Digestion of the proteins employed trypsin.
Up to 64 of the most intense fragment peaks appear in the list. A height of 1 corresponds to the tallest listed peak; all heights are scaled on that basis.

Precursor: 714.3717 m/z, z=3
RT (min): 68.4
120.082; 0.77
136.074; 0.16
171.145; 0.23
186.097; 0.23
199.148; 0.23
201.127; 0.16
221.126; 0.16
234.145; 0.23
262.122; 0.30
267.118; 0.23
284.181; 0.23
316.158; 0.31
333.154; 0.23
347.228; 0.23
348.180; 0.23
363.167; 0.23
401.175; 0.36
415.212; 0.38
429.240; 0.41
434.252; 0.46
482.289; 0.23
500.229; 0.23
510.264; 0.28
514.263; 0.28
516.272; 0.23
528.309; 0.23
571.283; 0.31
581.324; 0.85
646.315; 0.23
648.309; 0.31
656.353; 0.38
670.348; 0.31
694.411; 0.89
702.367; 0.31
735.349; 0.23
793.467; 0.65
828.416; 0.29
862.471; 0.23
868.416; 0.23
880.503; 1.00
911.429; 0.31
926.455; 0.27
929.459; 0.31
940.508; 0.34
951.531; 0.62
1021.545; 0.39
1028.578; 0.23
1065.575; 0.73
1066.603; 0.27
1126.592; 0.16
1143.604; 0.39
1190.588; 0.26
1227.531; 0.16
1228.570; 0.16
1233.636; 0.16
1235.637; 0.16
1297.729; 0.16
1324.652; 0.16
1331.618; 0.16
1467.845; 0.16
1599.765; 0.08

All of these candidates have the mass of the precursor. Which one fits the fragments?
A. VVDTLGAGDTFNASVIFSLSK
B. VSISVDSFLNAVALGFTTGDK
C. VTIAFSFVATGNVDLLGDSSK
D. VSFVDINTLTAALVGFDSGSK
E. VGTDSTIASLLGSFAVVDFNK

A (VVDTLGAGDTFNASVIFSLSK).

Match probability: 99%
Fragment annotation: [(120.08, "immonium F"), (199.15, "b2"), (234.15, "y2"), (333.15, "FNA internal"), (347.23, "y3"), (363.17, "TFN internal"), (415.21, "b4"), (434.25, "y4"), (528.31, "b5"), (581.32, "y5"), (656.35, "b7"), (694.41, "y6"), (793.47, "y7"), (828.42, "b9"), (880.50, "y8"), (929.46, "b10"), (1021.55, "y20^2"), (1065.58, "y10"), (1190.59, "b12"), (1331.62, "b14-NH3")]